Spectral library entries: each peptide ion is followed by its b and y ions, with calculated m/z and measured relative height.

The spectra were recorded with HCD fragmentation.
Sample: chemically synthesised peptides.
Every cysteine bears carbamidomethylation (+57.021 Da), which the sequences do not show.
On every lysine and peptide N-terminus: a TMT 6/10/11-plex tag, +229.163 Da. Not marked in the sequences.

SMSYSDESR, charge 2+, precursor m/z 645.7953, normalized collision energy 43
175.119  78 y1
262.151  100 y2
317.202  36 b1
391.194  76 y3
448.243  24 b2
506.221  9 y4
535.275  46 b3
593.253  7 y5
698.338  18 b4
756.316  5 y6
785.370  12 b5
843.348  6 y7
900.397  51 b6
974.388  6 y8
1029.440  8 b7
1116.472  14 b8

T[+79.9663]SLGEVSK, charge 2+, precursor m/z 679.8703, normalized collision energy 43
376.276  60 y1
411.184  16 b1
463.308  100 y2
498.216  4 b2
562.376  55 y3
611.300  4 b3
691.419  17 y4
748.440  58 y5
797.364  5 b5
861.524  17 y6
948.556  25 y7

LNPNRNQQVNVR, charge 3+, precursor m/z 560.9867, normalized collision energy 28
175.119  87 y1
274.187  9 y2
343.254  21 b1
388.230  13 y3
412.751  28 b5++
457.297  57 b2
469.772  13 b6++
487.299  16 y4
533.801  24 b7++
597.831  39 b8++
612.831  36 y10++
615.357  19 y5
647.365  43 b9++
669.853  56 y11++
704.386  100 b10++
743.416  11 y6
753.921  76 b11++
857.459  14 y7

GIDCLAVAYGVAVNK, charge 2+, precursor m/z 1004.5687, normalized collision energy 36
287.192  18 b1
376.276  43 y1
400.276  20 b2
490.319  59 y2
515.303  99 b3
589.387  31 y3
660.424  45 y4
675.333  37 b4
759.493  11 y5
788.417  50 b5
816.514  40 y6
859.455  100 b6
958.523  74 b7
979.577  41 y7
1029.560  62 b8
1050.615  58 y8
1149.683  24 y9
1192.623  23 b9
1220.720  22 y10
1249.645  19 b10
1333.804  6 y11
1348.713  18 b11
1419.750  14 b12
1493.835  19 y12
1518.819  10 b13
1608.862  6 y13
1632.862  2 b14

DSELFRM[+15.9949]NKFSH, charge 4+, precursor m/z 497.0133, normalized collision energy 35
156.077  100 y1
243.109  20 y2
345.197  10 b1
374.221  1 y4++
390.177  2 y3
431.243  2 y5++
432.229  8 b2
475.594  3 y9+++
489.266  6 b6++
532.625  12 b9+++
561.272  32 b3
562.784  1 b7++
581.648  13 b10+++
610.659  28 b11+++
619.805  2 b8++
656.345  2 y8++
674.356  9 b4
821.424  2 b5

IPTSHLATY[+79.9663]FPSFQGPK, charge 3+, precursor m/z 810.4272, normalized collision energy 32
343.254  23 b1
376.276  30 y1
383.226  53 b5++
439.768  44 b6++
473.328  43 y2
475.287  49 b7++
495.285  35 y7++
525.811  30 b8++
530.350  79 y3
568.819  15 y8++
628.387  16 b4
647.326  67 b9++
658.409  35 y4
720.860  48 b10++
765.446  20 b5
769.386  4 b11++
805.477  24 y5
878.530  25 b6
892.509  19 y6
949.567  17 b7
989.562  100 y7
1050.615  4 b8
1136.630  23 y8
1293.644  8 b9
1379.660  5 y9
1440.713  6 b10
1480.708  7 y10
1551.745  6 y11

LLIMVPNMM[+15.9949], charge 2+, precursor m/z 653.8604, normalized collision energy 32
166.053  24 y1
297.094  22 y2
343.254  5 b1
411.137  3 y3
456.338  10 b2
508.189  41 y4
569.422  28 b3
607.258  2 y5
700.463  83 b4
799.531  100 b5
1010.627  19 b7
1141.667  4 b8

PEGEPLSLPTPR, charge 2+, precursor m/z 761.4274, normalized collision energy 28
175.119  19 y1
272.172  16 y2
456.266  54 b2
470.272  30 y4
513.287  10 b3
583.356  7 y5
642.330  100 b4
670.388  10 y6
852.466  17 b6
880.525  90 y8
939.498  21 b7
1052.583  41 b8
1066.589  39 y10
1195.632  7 y11
1250.683  18 b10

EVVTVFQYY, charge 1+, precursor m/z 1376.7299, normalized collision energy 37
182.081  2 y1
345.145  1 y2
359.213  84 b1
458.281  93 b2
557.350  85 b3
658.397  100 b4
757.466  29 b5
904.534  13 b6
1032.593  4 b7

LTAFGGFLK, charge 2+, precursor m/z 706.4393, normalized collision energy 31
343.254  84 b1
376.276  55 y1
444.302  50 b2
489.360  23 y2
515.339  59 b3
636.428  12 y3
662.407  49 b4
693.450  24 y4
719.429  24 b5
750.471  73 y5
776.450  14 b6
897.540  65 y6
923.519  29 b7
968.577  46 y7
1036.603  29 b8
1069.624  100 y8

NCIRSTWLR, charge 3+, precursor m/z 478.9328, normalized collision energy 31
175.119  100 y1
288.169  2 y4++
288.203  11 y2
344.213  13 b1
387.218  23 b4++
474.282  20 y3
481.258  19 b6++
504.244  50 b2
546.293  9 y8++
574.298  91 b7++
575.330  24 y4
617.328  36 b3
630.840  66 b8++
662.362  55 y5
1147.588  3 b7

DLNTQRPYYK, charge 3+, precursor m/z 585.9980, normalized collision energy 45
345.197  100 b1
376.276  77 y1
400.231  3 y4++
458.281  57 b2
478.282  7 y5++
479.269  14 b6++
527.796  2 b7++
539.339  68 y2
542.311  3 y6++
572.324  85 b3
592.835  4 y7++
609.327  3 b8++
649.856  7 y8++
673.372  28 b4
690.859  2 b9++
702.402  31 y3
706.398  24 y9++
799.455  95 y4
801.430  52 b5

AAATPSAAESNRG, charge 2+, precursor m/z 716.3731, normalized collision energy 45
232.140  12 y2
301.207  100 b1
346.183  13 y3
372.244  100 b2
396.186  2 y8++
433.215  57 y4
443.282  98 b3
544.329  86 b4
562.258  6 y5
633.295  8 y6
704.332  8 y7
728.414  17 b6
791.364  9 y8
799.451  14 b7
870.488  7 b8
888.417  39 y9
989.465  5 y10
1060.502  8 y11
1131.539  10 y12

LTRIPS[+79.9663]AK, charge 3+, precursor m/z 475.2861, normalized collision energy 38
300.705  100 b3++
343.254  35 b1
356.186  4 y4++
357.247  10 b4++
376.276  30 y1
405.774  8 b5++
444.302  11 b2
447.313  35 y2
600.403  6 b3